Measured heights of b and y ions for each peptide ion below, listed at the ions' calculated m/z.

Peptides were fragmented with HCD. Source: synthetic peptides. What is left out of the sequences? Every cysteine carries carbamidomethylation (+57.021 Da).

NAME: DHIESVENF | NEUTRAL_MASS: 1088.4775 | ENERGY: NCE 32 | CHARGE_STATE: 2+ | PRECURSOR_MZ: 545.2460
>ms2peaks
166.086	100% (y1)
253.093	33% (b2)
280.129	12% (y2)
366.177	30% (b3)
495.220	24% (b4)
582.252	31% (b5)
681.320	14% (b6)
810.363	21% (b7)
924.406	8% (b8)
//

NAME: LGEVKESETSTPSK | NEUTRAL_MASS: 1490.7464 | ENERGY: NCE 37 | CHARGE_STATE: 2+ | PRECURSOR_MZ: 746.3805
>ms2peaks
147.113	19% (y1)
171.113	36% (b2)
234.145	30% (y2)
300.155	64% (b3)
331.198	100% (y3)
399.224	10% (b4)
432.245	10% (y4)
519.277	7% (y5)
527.319	3% (b5)
547.272	12% (y10(2+))
596.806	4% (y11(2+))
620.325	9% (y6)
656.361	8% (b6)
689.838	5% (y13(2+))
743.393	4% (b7)
749.368	4% (y7)
836.400	22% (y8)
872.436	4% (b8)
965.442	33% (y9)
973.484	4% (b9)
1060.516	2% (b10)
1093.537	25% (y10)
1161.563	3% (b11)
1192.606	5% (y11)
//

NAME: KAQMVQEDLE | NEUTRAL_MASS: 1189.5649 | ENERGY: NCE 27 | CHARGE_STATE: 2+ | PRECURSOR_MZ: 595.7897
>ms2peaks
148.060	100% (y1)
200.139	4% (b2)
261.145	38% (y2)
328.198	9% (b3)
343.686	6% (b6(2+))
408.208	5% (b7(2+))
459.238	14% (b4)
465.721	11% (b8(2+))
505.214	7% (y4)
558.307	46% (b5)
633.273	10% (y5)
686.365	23% (b6)
815.408	14% (b7)
930.435	98% (b8)
1043.519	43% (b9)
//

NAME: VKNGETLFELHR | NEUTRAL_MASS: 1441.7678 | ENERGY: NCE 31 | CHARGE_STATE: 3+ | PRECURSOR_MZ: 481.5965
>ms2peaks
156.593	2% (y2(2+))
175.119	27% (y1)
213.135	6% (y3(2+))
312.178	26% (y2)
315.166	5% (b6(2+))
342.214	8% (b3)
351.190	26% (y5(2+))
399.235	7% (b4)
407.732	7% (y6(2+))
425.262	51% (y3)
458.256	4% (y7(2+))
528.278	7% (b5)
551.288	18% (y9(2+))
554.305	89% (y4)
629.325	40% (b6)
672.357	17% (y11(2+))
701.373	100% (y5)
742.409	42% (b7)
814.457	8% (y6)
889.478	7% (b8)
915.505	9% (y7)
1101.569	4% (y9)
//

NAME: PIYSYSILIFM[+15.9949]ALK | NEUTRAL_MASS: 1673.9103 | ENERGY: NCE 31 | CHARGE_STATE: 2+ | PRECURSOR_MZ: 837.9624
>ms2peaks
147.113	10% (y1)
211.144	100% (b2)
260.197	8% (y2)
331.234	9% (y3)
374.207	38% (b3)
461.239	24% (b4)
478.269	12% (y4)
624.303	5% (b5)
625.338	40% (y5)
711.335	10% (b6)
738.422	27% (y6)
824.419	6% (b7)
851.506	38% (y7)
937.503	10% (b8)
964.590	19% (y8)
1050.587	6% (b9)
1051.622	43% (y9)
1214.685	22% (y10)
1301.717	37% (y11)
1464.781	54% (y12)
1577.865	5% (y13)
//

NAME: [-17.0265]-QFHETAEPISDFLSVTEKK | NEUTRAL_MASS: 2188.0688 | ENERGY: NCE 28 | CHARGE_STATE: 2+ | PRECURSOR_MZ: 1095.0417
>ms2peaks
147.113	3% (y1)
275.208	14% (y2)
396.167	29% (b3)
404.250	4% (y3)
505.298	21% (y4)
525.209	49% (b4)
604.366	6% (y5)
626.257	37% (b5)
691.398	17% (y6)
697.294	31% (b6)
749.846	2% (b13(2+))
804.483	4% (y7)
826.337	100% (b7)
897.462	3% (y16(2+))
923.389	4% (b8)
951.551	13% (y8)
965.991	13% (y17(2+))
1021.989	2% (b18(2+))
1036.473	10% (b9)
1066.578	7% (y9)
1123.505	2% (b10)
1153.610	15% (y10)
1238.532	9% (b11)
1266.694	3% (y11)
1363.747	92% (y12)
1385.601	5% (b12)
1492.789	21% (y13)
1498.685	7% (b13)
1563.826	13% (y14)
1664.874	13% (y15)
1684.785	3% (b15)
1793.917	4% (y16)
1914.876	2% (b17)
//

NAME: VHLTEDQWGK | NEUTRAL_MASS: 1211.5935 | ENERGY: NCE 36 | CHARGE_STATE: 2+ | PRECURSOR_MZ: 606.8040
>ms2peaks
147.113	11% (y1)
204.134	24% (y2)
237.135	100% (b2)
350.219	23% (b3)
390.214	29% (y3)
451.266	2% (b4)
518.272	7% (y4)
557.270	19% (y9(2+))
580.309	2% (b5)
633.299	11% (y5)
695.336	4% (b6)
762.342	8% (y6)
823.394	5% (b7)
863.389	32% (y7)
976.473	37% (y8)
//

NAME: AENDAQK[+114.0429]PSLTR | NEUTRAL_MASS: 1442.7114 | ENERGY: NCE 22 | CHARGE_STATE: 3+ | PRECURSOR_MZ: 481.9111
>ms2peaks
175.119	2% (y1)
201.087	25% (b2)
276.167	2% (y2)
287.171	27% (y5(2+))
315.130	3% (b3)
389.251	3% (y3)
408.240	18% (y6(2+))
430.157	5% (b4)
436.199	18% (b7(2+))
472.270	5% (y7(2+))
476.283	5% (y4)
501.194	5% (b5)
507.788	11% (y8(2+))
565.302	13% (y9(2+))
573.336	100% (y5)
622.323	77% (y10(2+))
629.253	11% (b6)
686.844	9% (y11(2+))
815.473	5% (y6)
871.390	8% (b7)
943.532	2% (y7)
//

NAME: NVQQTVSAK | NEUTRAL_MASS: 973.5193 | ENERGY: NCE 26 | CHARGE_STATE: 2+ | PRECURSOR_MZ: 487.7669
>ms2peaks
147.113	7% (y1)
214.119	33% (b2)
218.150	6% (y2)
305.182	20% (y3)
342.177	9% (b3)
381.211	13% (y7(2+))
404.250	7% (y4)
430.745	9% (y8(2+))
470.236	5% (b4)
505.298	17% (y5)
571.283	1% (b5)
633.357	34% (y6)
761.415	100% (y7)
//

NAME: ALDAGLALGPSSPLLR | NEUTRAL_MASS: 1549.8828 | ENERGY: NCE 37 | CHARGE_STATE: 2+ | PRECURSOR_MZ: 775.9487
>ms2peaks
175.119	21% (y1)
185.128	17% (b2)
288.203	3% (y2)
300.155	27% (b3)
371.193	5% (b4)
428.214	28% (b5)
498.340	13% (y4)
541.298	10% (b6)
585.372	6% (y5)
612.335	6% (b7)
672.404	3% (y6)
769.457	46% (y7)
826.478	100% (y8)
939.562	48% (y9)
1010.599	47% (y10)
1123.683	7% (y11)
1180.705	14% (y12)
1251.742	3% (y13)
1366.769	4% (y14)
//